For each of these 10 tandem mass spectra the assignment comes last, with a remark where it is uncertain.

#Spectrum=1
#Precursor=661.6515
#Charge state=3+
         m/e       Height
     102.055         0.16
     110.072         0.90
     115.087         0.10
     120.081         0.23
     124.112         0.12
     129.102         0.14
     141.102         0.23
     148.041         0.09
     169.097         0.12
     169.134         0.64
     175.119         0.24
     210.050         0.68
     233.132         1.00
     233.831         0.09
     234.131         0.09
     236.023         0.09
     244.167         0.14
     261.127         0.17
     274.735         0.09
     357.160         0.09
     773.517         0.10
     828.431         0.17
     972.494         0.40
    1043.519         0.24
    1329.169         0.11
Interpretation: unassigned
Measured neutral mass: 1981.933 Da

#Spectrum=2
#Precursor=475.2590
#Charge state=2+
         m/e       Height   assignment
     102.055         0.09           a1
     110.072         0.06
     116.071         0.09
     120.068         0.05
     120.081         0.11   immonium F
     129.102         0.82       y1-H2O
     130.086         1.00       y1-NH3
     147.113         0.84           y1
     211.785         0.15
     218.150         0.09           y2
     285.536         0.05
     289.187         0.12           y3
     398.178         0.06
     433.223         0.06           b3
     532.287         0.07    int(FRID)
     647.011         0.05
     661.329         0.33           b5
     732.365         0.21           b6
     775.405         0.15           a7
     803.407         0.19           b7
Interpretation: EFRIDAAK
Confidence in the match: 80%
Measured neutral mass: 948.503 Da

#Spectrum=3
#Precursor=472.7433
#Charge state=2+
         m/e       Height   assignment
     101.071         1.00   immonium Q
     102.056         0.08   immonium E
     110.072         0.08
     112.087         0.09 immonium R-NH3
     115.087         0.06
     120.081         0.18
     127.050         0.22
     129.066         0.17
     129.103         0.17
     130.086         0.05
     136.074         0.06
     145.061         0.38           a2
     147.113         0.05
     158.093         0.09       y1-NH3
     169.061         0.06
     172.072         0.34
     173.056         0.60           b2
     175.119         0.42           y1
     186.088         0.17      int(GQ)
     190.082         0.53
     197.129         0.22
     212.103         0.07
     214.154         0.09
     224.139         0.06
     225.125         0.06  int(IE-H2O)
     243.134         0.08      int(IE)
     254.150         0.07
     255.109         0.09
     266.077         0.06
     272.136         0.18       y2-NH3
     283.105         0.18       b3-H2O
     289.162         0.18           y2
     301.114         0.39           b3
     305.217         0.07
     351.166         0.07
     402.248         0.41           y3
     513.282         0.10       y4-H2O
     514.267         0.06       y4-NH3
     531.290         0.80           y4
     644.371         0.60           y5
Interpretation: DGQIELNR
Confidence in the match: 98%
Modifications: none; Calculated mass: 943.4723 Da; Measured neutral mass: 943.472 Da; Order not shown by the fragments: D1-G2

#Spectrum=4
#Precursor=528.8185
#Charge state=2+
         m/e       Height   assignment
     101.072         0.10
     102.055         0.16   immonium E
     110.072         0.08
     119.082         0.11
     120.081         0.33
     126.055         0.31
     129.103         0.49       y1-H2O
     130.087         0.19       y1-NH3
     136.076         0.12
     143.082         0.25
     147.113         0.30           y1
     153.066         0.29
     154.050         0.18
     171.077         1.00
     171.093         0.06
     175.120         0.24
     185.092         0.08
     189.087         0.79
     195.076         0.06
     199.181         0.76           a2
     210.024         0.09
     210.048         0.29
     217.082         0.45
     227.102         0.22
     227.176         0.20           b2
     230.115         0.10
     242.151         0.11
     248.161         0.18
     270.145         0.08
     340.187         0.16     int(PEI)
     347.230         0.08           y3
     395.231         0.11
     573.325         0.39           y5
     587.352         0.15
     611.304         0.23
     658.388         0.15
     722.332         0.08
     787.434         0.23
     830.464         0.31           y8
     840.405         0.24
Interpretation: IIASVPEISK
Confidence in the match: 65%
Measured neutral mass: 1055.622 Da

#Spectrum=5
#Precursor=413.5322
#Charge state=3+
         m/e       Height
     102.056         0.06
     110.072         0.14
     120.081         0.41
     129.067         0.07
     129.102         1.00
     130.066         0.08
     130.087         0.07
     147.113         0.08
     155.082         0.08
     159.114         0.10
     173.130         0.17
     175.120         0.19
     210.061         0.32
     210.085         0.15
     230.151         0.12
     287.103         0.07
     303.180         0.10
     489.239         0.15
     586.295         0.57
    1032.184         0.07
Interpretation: unassigned
Measured neutral mass: 1237.575 Da

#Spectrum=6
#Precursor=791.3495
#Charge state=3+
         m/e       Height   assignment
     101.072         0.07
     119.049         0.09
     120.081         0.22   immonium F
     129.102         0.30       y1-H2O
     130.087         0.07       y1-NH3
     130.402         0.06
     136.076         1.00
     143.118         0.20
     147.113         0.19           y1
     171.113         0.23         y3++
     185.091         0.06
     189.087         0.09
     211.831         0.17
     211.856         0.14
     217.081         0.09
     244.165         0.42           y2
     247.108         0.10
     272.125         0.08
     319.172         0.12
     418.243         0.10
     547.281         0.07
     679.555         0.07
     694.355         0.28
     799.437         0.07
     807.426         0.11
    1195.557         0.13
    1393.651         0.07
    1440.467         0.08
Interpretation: EC[+57.0215]NPC[+57.0215]GC[+57.0215]TGSEVSSVFIFPPK
Confidence in the match: 55%
Measured neutral mass: 2371.027 Da

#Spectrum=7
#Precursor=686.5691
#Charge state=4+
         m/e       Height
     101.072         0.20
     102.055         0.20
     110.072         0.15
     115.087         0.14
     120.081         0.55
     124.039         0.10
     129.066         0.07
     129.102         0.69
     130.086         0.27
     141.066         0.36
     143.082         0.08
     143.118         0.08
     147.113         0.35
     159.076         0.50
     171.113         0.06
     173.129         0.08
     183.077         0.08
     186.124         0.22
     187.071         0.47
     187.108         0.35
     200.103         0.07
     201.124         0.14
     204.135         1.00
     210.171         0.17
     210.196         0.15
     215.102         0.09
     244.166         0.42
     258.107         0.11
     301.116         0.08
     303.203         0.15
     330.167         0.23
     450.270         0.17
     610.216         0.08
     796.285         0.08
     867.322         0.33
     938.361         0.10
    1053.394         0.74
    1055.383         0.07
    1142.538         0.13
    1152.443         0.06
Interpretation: unidentified
Measured neutral mass: 2742.247 Da

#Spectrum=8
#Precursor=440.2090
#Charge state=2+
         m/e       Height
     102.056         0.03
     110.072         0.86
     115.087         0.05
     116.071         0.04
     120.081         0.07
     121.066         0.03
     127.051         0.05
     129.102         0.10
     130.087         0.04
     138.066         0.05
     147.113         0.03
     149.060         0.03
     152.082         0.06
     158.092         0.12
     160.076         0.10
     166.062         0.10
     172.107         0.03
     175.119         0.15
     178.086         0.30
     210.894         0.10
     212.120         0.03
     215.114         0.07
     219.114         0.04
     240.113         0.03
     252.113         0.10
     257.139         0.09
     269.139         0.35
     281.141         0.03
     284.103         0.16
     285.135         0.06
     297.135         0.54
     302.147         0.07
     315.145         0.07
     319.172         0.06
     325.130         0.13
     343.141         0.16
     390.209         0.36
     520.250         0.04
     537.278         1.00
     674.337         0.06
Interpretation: none found
Measured neutral mass: 878.403 Da

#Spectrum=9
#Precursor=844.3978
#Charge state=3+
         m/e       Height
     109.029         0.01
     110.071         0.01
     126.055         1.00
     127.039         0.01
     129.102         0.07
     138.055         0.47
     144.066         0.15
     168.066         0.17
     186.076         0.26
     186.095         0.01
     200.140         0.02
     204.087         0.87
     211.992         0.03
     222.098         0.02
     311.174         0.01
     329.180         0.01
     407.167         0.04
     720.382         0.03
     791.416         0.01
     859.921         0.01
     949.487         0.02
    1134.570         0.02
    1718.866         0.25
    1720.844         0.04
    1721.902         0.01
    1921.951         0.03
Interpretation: none found
Measured neutral mass: 2530.172 Da

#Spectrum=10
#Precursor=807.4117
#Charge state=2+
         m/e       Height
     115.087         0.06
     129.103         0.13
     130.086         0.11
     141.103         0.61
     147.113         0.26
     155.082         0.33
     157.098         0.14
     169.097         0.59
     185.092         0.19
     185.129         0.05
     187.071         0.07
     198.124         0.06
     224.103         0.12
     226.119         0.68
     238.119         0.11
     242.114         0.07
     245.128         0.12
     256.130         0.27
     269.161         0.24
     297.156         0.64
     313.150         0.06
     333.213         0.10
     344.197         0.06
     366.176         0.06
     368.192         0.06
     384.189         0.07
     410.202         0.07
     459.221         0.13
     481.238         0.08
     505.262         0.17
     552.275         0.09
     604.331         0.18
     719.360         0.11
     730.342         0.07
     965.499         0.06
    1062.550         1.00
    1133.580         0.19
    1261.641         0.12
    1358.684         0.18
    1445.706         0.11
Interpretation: unassigned
Measured neutral mass: 1612.809 Da

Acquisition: Species sampled: Cupriavidus necator H16. Promoter pull-down assays with crude protein extracts of a Ralstonia eutropha (Cupriavidus necator) H16-derived PHA copolymer-producing strain were used to find putative transcriptional regulators of the phasin gene phaP1 and the depolymerase genes phaZ3 and phaZ5. Extracts came from the growth phase (24 h, basal PHA) and the PHA-accumulation phase (72 h) on canola oil. Cleavage enzyme: trypsin. Mass spectrometer: Q Exactive HF. The software merged each recognised isotope cluster into one peak at charge 1.